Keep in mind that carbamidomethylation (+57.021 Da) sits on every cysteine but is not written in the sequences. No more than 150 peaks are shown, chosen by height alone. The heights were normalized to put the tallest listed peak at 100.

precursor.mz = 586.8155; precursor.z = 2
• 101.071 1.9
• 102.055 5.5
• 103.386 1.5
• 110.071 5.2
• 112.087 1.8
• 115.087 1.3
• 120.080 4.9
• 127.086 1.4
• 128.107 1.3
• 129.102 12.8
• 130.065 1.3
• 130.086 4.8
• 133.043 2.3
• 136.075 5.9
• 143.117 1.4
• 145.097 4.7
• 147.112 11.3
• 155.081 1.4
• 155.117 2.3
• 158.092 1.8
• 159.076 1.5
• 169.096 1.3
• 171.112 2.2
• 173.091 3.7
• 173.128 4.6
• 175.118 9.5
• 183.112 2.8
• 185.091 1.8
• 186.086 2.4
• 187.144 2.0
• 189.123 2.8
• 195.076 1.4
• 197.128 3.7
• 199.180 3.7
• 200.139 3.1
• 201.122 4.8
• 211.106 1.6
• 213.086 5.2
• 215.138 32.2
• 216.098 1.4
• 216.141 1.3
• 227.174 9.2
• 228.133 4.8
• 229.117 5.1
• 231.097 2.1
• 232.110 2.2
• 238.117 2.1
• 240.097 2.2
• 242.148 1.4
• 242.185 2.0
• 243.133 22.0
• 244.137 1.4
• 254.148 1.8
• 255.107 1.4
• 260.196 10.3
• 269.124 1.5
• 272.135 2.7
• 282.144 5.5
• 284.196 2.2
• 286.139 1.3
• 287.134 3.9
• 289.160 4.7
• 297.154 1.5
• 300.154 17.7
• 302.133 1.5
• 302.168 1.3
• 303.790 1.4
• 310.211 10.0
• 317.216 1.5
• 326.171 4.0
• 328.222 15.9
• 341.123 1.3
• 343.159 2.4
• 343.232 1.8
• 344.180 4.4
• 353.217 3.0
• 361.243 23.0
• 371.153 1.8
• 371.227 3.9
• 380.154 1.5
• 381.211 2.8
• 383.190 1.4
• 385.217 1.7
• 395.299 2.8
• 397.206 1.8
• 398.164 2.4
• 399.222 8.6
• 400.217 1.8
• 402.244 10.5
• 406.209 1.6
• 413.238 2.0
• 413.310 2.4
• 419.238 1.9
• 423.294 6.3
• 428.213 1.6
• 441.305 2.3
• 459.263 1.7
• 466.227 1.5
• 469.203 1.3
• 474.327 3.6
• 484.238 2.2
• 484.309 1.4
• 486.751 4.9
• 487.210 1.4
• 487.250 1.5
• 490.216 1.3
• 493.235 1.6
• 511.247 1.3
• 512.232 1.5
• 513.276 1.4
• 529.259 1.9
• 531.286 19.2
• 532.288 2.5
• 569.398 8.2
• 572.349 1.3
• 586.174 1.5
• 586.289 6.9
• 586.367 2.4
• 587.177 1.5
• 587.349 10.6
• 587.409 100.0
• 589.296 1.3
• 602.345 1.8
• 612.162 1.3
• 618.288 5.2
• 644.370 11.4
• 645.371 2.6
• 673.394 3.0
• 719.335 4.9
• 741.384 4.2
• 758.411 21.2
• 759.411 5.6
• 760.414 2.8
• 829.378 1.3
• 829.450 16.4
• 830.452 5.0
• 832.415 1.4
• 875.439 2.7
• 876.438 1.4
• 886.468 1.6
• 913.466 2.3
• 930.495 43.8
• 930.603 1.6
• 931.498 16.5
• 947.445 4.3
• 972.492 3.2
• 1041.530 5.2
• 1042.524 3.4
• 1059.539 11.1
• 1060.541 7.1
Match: IETANIEINR
Confidence: very high, 99%
Theoretical neutral mass: 1171.6197 Da
Precursor mass error: -2.8 ppm
Intensity explained: 42%
Fragment matches:
* 930.50 = y8
* 215.14 = a2
* 243.13 = b2
* 758.41 = y6
* 531.29 = y4
* 931.50 = y8 isotope
* 829.45 = y7
* 644.37 = y5
* 1059.54 = y9
* 402.24 = y3
* 175.12 = y1
* 1060.54 = y9 isotope
* 759.41 = y6 isotope
* 102.06 = imm E
* 213.09 = int(ET-H2O)
* 1041.53 = y9-H2O
* 830.45 = y7 isotope
* 228.13 = int(NI)
* 145.10 = int(TA-CO)
* 289.16 = y2
* 344.18 = b3
* 741.38 = y6-NH3
* 326.17 = b3-H2O
* 287.13 = int(TAN)
* 173.09 = int(TA)
* 1042.52 = y9-H2O isotope
* 200.14 = int(NI-CO)
* 760.41 = y6 2nd isotope
* 272.14 = y2-NH3
* 645.37 = y5 isotope
* 532.29 = y4 isotope
* 186.09 = int(AN)
* 913.47 = y8-NH3
* 231.10 = int(ET)
* 529.26 = b5
* 397.21 = b4-H2O
* 400.22 = int(TANI)
* 112.09 = imm R-NH3
* 158.09 = y1-NH3
* 385.22 = y3-NH3
* 428.21 = int(ANIE)
* 302.13 = int(ETA)
* 269.12 = int(TAN-H2O)
* 512.23 = b5-NH3
* 513.28 = y4-H2O
* 155.08 = int(TA-H2O)
* 244.14 = b2 isotope
* 216.14 = a2 isotope
* 511.25 = b5-H2O

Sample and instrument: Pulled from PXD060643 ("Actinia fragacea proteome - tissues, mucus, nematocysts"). Sample organism: Actinia fragacea. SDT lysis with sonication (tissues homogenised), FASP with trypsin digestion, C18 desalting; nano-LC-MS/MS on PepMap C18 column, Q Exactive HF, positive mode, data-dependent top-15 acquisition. Recorded for this sample: extract: SDT buffer protein extract, trypsin digest. Cleavage enzyme: trypsin. Instrument: Q Exactive HF; fragmentation: HCD.